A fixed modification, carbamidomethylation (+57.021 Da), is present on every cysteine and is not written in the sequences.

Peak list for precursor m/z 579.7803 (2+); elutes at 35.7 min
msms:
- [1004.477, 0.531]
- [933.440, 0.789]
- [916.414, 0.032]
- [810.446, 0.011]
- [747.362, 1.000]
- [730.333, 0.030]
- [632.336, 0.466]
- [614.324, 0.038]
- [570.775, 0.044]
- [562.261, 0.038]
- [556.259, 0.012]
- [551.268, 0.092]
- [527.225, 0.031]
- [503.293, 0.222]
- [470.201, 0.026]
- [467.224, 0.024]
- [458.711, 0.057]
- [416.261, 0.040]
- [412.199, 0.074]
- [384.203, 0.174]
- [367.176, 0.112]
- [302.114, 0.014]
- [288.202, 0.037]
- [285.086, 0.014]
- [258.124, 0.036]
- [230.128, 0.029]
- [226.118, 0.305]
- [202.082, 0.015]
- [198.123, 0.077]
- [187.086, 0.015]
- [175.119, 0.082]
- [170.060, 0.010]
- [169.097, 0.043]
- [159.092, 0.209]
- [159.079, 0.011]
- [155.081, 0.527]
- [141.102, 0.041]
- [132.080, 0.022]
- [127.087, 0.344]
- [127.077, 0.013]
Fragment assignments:
- y1+ +R, 175.12
- y2+ +L, 288.20
- y3+ +Q, 416.26
- y4+ +S, 503.29
- y5+ +E, 632.34
- y6+ +D, 747.36
- y7+ +W, 933.44
- y7++, 467.22
- y8+ +A, 1004.48
- y9++ +P, 551.27
- b2+ +GP, 155.08
- b3+ +A, 226.12
- b4+ +W, 412.20
- b5+ +D, 527.23
- y5-H2O+, 614.32
- y6-NH3+, 730.33
- y7-NH3+, 916.41
- y7-NH3++, 458.71
- a2+, 127.09
- a3+, 198.12
- a4+, 384.20
- parent-H2O++, 570.78
- internal PA-CO, 141.10
- internal PA, 169.10
- internal AW-CO, 230.13
- internal AW, 258.12
- internal WD, 302.11
- internal PAWD, 470.20
- imm(W), 159.09
Proposed peptide: GPAWDESQLR
Match probability: 99%
Could also be: -
Modified residues: none; Monoisotopic mass: 1157.5465 Da; Error: -0.4 ppm; Share of listed intensity explained: 95%; Cleavages seen: 9 of 9; Taxon: Homo sapiens; Order not shown by the fragments: none

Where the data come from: Organism(s): Homo sapiens. The technique used to fragment the peptides was HCD.